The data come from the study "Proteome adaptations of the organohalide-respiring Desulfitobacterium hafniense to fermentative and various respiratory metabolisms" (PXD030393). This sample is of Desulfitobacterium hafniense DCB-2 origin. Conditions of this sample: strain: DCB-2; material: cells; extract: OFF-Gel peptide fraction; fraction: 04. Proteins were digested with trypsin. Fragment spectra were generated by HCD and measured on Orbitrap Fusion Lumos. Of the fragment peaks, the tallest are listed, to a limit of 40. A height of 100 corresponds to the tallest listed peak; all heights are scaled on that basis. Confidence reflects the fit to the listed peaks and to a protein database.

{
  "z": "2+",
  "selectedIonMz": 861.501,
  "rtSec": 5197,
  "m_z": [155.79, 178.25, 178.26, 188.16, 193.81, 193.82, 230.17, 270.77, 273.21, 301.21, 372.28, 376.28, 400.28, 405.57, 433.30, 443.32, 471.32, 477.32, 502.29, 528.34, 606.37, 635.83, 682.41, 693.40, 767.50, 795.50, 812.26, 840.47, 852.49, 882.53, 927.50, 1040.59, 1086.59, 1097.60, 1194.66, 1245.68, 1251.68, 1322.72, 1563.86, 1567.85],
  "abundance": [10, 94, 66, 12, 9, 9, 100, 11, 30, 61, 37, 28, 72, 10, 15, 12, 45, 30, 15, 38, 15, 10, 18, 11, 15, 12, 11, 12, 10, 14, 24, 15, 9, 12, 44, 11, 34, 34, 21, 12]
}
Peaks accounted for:
cleaved tag 230.17
b2 400.28
b1 301.21
b3 471.32
y9 1194.66
b4 528.34
a2 372.28
y11 1322.72
y10 1251.68
a1 273.21
y2 477.32
y1 376.28
y6 927.50
b6 682.41
a7 767.50
y3 606.37
y7 1040.59
b8 882.53
y5 840.47
y8 1097.60
b7 795.50
a3 443.32
y4 693.40
b11 1245.68
prec-H2O++ 852.49
Proposed sequence: [TMT6plex]-AVAGPGLSFSETK[TMT6plex]
Estimated confidence: 99%
Close rivals: none close
Modified residues: a TMT 6/10/11-plex tag on the N-terminus and a TMT 6/10/11-plex tag on K13
Calculated mass: 1720.9765 Da
Matched intensity: 70%
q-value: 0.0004
From protein: Molybdopterin molybdenumtransferase (Dhaf_2761, B8FWH4)
Protein positions: 75-87
Observed mass: 1720.987 Da
Order taken from the database: none